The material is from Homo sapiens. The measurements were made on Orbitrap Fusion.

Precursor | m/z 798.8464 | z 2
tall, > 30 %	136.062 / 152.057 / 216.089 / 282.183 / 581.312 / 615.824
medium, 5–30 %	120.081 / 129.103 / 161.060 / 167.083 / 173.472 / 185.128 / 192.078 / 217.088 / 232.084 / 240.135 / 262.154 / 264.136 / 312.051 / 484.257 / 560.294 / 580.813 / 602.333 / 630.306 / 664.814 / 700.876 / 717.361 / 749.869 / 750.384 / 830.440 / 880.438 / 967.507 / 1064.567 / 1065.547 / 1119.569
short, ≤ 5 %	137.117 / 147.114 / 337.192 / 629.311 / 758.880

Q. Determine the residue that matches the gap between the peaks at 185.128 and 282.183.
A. The step is 97.055; proline (P) has residue mass 97.053 and matches it.

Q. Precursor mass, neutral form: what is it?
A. 1595.678 Da; that is (m/z − 1.00728) times 2.

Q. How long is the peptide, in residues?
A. The peptide is 14 residues long.

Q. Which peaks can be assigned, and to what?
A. 185.128 (y1 +R(+10.01)), 282.183 (y2 +P), 630.306 (y11++), 602.333 (y6-H3PO4), 717.361 (y7-H3PO4), 830.440 (y8-H3PO4), 967.507 (y9-H3PO4), 484.257 (y9-H3PO4++), 1064.567 (y10-H3PO4), 581.312 (y11-H3PO4++), 664.814 (y12-H3PO4++), 240.135 (b3-H3PO4), 337.192 (b4-H3PO4), 749.869 (parent-H3PO4++)

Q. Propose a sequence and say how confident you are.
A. AVS(+79.97)PPHLDGPPS(+79.97)PR(+10.01) (confidence 0.99)